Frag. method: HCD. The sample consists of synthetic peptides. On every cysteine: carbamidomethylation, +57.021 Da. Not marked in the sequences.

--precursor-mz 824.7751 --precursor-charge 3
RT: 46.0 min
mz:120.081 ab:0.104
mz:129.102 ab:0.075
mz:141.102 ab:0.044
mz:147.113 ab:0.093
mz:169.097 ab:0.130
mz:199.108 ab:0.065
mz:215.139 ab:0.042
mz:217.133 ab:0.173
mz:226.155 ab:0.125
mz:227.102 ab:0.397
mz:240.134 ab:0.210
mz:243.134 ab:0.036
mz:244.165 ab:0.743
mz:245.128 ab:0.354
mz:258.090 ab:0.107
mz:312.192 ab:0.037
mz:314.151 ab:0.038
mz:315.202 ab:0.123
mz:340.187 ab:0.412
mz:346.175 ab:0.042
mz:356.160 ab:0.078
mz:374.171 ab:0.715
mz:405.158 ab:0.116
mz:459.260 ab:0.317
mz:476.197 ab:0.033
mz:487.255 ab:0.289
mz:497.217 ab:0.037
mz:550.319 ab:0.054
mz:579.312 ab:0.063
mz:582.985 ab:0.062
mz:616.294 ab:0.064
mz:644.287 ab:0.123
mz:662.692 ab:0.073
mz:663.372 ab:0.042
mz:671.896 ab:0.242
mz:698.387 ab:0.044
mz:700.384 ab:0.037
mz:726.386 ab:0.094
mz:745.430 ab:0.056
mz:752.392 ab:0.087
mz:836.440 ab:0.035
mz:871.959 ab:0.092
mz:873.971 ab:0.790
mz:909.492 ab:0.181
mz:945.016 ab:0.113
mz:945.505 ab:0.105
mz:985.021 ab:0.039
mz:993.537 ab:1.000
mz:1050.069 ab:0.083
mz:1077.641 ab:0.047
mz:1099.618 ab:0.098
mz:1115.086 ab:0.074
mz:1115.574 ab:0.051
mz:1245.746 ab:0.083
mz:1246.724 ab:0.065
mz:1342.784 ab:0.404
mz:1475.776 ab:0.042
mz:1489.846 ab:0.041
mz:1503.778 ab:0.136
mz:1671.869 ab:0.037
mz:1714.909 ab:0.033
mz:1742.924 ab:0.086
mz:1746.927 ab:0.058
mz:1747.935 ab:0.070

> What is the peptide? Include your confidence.
FPELPAAPCFPPAPRPTPTLAPK, 0.99

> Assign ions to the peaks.
mz,ion
993.537,y19++
873.971,y16++
244.165,y2
374.171,b3
340.187,internal PEL
1342.784,y13
227.102,internal PE
245.128,b2
459.260,a4
487.255,b4
671.896,y13++
240.134,internal PAA
909.492,y17++
217.133,a2
169.097,internal PA
226.155,y2-H2O
644.287,internal PAAPCF
315.202,y3
405.158,internal PCF
945.016,y18++
258.090,internal PC
120.081,immonium F
726.386,b7
147.113,y1
1050.069,y20++
356.160,b3-H2O
129.102,y1-H2O
1115.086,b21++
1747.935,y16 iso1
199.108,internal PT
579.312,internal PELPAA
1746.927,y16
745.430,y14++
1077.641,y10
698.387,a7
141.102,internal PA-CO
215.139,internal TL
346.175,a3
1489.846,y14
985.021,y19-NH3++
700.384,y20+++
497.217,internal PAAPC
312.192,internal PTL
243.134,internal EL
476.197,internal APCF